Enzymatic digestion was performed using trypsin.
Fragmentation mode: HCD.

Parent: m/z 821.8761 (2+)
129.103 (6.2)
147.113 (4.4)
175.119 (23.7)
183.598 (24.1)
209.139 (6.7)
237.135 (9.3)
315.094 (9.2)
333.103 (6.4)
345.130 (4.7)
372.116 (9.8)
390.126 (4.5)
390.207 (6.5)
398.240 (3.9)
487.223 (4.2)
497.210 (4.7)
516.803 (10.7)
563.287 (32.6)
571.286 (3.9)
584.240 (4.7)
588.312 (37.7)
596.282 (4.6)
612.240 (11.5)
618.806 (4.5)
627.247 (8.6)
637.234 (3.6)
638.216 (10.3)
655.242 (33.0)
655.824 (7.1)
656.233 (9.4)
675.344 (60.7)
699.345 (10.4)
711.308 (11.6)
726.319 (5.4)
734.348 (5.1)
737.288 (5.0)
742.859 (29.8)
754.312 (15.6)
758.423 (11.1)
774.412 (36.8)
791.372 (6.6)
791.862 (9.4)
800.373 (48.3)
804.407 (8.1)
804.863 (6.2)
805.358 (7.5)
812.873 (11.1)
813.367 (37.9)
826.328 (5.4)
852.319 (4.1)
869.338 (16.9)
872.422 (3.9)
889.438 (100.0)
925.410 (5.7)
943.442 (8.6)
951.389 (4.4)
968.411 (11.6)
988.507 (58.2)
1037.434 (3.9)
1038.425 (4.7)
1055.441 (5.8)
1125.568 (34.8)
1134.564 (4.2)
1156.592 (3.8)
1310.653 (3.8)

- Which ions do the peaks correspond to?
  175.12 y1
390.21 y3
588.31 y5
675.34 y6
774.41 y7
889.44 y8
988.51 y9
1125.57 y10
563.29 y10++
1310.65 y12
655.82 y12++
699.35 y13++
742.86 y14++
333.10 b3
390.13 b4
655.24 b6
754.31 b7
869.34 b8
968.41 b9
1055.44 b10
571.29 y5-NH3
618.81 y11-NH3++
734.35 y14-NH3++
315.09 b3-H2O
372.12 b4-H2O
637.23 b6-H2O
638.22 b6-NH3
737.29 b7-NH3
852.32 b8-NH3
951.39 b9-NH3
1037.43 b10-H2O
627.25 a6
726.32 a7
812.87 p-H2O++
813.37 p-NH3++
209.14 internal HV-CO
237.14 internal HV

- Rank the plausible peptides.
  1. [+43.0058]-DSSGQHVDVSPTSQR | almost certain

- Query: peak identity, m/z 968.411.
  Peak at m/z 968.411, assigned b9: the first 9 residues (DSSGQHVDV), charge 1+.